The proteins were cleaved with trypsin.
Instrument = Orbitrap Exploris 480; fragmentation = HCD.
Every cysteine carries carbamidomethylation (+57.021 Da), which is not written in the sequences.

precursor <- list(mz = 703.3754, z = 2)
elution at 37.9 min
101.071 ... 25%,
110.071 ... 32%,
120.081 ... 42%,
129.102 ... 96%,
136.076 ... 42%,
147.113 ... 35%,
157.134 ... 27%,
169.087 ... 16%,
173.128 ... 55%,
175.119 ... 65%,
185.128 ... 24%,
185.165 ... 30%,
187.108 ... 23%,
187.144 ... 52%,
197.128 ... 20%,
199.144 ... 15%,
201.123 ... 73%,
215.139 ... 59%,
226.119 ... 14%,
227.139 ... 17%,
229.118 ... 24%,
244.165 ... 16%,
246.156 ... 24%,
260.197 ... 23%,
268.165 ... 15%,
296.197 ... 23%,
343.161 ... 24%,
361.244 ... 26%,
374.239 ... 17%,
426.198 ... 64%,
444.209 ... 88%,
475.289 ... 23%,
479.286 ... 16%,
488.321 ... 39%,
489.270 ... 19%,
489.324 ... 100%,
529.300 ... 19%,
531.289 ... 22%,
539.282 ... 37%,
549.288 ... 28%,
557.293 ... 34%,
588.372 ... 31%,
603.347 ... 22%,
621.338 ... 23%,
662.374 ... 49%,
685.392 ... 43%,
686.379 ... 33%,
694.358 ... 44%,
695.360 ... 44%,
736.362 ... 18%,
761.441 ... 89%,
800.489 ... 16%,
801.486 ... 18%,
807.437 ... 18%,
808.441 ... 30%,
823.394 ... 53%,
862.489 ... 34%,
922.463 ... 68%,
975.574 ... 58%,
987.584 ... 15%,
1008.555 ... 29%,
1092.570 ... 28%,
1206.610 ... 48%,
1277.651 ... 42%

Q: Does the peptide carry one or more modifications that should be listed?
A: Modifications to report: none.

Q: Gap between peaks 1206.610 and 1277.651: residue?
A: The observed gap, 71.041, agrees with the residue mass of alanine (A), 71.037.

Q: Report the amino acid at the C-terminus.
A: It is arginine (R).

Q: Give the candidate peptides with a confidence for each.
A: KANGLVSDVFEAR, probability 99%

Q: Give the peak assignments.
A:
- 175.119: y1
- 246.156: y2
- 621.338: y5
- 736.362: y6
- 823.394: y7
- 922.463: y8
- 1092.570: y10
- 1206.610: y11
- 1277.651: y12
- 120.081: immonium F

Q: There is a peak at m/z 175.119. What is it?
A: m/z 175.119 represents y1, namely the last residue (R), charge 1+.